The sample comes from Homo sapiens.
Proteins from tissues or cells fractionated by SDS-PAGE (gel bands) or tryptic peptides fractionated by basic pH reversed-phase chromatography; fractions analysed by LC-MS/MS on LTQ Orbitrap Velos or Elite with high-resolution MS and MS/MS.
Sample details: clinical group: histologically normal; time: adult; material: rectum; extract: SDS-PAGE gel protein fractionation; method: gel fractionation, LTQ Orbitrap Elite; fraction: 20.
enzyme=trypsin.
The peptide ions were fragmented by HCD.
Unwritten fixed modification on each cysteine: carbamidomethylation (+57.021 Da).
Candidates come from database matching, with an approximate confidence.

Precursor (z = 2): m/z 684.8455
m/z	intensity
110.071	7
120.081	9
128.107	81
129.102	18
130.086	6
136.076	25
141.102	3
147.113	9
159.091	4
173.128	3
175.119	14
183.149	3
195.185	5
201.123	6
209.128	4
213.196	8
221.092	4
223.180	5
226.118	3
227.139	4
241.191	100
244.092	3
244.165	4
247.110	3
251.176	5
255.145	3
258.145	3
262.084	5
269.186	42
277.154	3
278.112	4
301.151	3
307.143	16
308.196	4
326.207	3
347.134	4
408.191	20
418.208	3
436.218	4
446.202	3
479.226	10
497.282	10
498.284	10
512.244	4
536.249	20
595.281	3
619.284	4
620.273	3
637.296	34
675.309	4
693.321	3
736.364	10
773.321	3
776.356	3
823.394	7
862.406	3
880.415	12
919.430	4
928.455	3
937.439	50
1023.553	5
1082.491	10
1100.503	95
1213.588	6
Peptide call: [Acetyl]-IIYGGSVTGATCK (confidence 0.99)
Modified residues: acetylation on the N-terminus
Molecular formula: C59H97N15O20S
Theoretical neutral mass: 1367.6755 Da
Mass error: +0.7 ppm
Source protein: Triosephosphate isomerase (TPI1, P60174)
Protein's organism: Homo sapiens
Neutral mass: 1367.676 Da
Explained peaks:
y(1) 147.11
y(2) 307.14
y(3) 408.19
y(4) 479.23
y(5) 536.25
y(6) 637.30
y(7) 736.36
y(8) 823.39
y(9) 880.42
y(10) 937.44
y(11) 1100.50
y(12) 1213.59
b(2) 269.19
y(1)-H2O 129.10
y(1)-NH3 130.09
y(6)-H2O 619.28
y(6)-NH3 620.27
y(9)-H2O 862.41
y(10)-H2O 919.43
y(11)-H2O 1082.49
b(2)-H2O 251.18
a(1) 128.11
a(2) 241.19
int(VT-CO) 173.13
int(VT) 201.12
int(YG) 221.09
int(VTG) 258.15
int(TC) 262.08
int(IY) 277.15
int(YGG) 278.11
int(GGSV) 301.15
imm(Y) 136.08